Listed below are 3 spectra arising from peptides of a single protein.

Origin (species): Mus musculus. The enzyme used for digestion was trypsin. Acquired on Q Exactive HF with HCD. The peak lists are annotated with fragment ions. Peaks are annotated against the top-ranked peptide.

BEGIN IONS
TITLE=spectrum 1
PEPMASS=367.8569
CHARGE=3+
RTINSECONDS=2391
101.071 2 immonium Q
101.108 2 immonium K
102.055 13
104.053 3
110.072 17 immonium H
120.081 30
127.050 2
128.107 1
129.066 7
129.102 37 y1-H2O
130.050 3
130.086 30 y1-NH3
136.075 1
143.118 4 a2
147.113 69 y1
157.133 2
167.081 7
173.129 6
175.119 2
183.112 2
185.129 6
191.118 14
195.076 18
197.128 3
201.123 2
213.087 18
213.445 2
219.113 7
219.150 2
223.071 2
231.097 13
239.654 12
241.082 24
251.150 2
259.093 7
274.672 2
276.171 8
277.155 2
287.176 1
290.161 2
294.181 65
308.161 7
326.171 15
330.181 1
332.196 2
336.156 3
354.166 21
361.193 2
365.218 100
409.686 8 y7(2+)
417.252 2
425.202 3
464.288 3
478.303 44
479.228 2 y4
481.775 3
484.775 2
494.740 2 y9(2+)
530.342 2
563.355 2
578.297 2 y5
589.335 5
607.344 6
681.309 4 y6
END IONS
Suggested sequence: LGIHCVTCQK [firm]

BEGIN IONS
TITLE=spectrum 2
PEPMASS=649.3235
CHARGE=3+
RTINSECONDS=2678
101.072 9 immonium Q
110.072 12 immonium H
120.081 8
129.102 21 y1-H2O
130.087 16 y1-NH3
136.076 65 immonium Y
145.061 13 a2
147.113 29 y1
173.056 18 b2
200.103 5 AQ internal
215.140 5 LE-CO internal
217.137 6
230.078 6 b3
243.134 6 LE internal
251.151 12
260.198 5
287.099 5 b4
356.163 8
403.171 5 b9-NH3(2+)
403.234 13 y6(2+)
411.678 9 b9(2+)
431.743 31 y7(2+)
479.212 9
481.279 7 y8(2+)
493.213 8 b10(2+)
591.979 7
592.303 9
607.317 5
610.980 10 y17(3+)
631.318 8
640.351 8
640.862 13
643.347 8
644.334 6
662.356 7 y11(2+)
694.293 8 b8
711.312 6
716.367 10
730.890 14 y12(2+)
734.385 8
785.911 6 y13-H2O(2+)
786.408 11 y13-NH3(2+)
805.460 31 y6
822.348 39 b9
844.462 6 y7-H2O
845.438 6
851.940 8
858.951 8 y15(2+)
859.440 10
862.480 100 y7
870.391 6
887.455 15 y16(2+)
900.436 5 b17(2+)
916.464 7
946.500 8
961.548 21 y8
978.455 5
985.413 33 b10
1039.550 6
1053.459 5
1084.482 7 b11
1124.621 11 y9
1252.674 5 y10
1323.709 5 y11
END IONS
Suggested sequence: DGGGAQHAQYVGPYRLEK [firm]

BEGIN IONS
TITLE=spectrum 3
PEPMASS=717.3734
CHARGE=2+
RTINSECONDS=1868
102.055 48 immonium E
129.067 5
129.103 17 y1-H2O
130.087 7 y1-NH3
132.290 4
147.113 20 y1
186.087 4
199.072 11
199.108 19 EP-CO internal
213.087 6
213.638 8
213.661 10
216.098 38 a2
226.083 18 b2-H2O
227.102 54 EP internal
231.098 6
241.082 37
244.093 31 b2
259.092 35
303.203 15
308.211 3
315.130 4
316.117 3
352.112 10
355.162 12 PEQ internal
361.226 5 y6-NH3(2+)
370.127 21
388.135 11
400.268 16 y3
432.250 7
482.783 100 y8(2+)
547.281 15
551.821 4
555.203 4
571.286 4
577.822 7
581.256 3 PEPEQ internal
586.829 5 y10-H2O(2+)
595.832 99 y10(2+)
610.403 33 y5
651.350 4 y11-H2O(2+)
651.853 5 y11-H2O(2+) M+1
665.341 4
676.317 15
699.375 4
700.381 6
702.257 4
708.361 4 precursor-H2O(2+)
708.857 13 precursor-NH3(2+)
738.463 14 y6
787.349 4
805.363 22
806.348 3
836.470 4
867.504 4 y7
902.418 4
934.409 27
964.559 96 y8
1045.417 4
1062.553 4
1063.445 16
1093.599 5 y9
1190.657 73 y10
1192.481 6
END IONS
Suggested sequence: NEPEPEQPIPRK [firm]
Likely also present: EEEEEGQEEEEEEDEGVK [z=3] - b2 259.092, y3 303.203, b3 388.135, y6 676.317, y7 805.363, y9 1063.445, y10 1192.481

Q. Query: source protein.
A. Serine/threonine-protein kinase BRSK2 (Brsk2, Q69Z98).

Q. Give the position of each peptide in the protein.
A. DGGGAQHAQYVGPYRLEK (7-24), LGIHCVTCQK (36-45), NEPEPEQPIPRK (276-287).

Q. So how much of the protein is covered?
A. A total of 40 of 735 residues (5%).